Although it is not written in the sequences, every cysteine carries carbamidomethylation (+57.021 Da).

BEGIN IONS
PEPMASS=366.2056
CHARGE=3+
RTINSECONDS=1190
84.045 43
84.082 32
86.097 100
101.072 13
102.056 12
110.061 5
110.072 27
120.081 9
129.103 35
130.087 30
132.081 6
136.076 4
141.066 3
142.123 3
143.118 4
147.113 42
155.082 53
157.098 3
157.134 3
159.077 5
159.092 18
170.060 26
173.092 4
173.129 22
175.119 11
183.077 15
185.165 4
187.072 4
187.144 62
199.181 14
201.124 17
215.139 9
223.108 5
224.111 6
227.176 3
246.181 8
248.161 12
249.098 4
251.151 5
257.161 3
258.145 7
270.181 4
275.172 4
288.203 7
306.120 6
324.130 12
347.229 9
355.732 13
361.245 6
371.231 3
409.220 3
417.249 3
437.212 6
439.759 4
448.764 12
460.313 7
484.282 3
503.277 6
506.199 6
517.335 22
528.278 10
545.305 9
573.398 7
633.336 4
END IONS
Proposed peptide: EAGEHLITVK (near certain, 99%)
Elemental formula: C48H81N13O16 | Error: +2.3 ppm | Explained intensity: 51% | Backbone bonds with an ion: 8 of 9 | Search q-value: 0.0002
Interpreted peaks:
imm. E-H2O 84.045
imm. K-NH3 84.082
imm. L/I 86.097
a1 102.056
imm. H 110.072
y1-H2O 129.103
y1-NH3 130.087
y1 147.113
a2 173.092
b2-H2O 183.077
y2 246.181
internal GEH-H2O 306.120
internal GEH 324.130
y3 347.229
y6²⁺ 355.732
internal GEHL 437.212
y8-H2O²⁺ 439.759
y8²⁺ 448.764
y4 460.313
y9²⁺ 484.282
b5-H2O 506.199
y5 573.398

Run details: The protease used was trypsin. For these spectra the fragmentation method was HCD.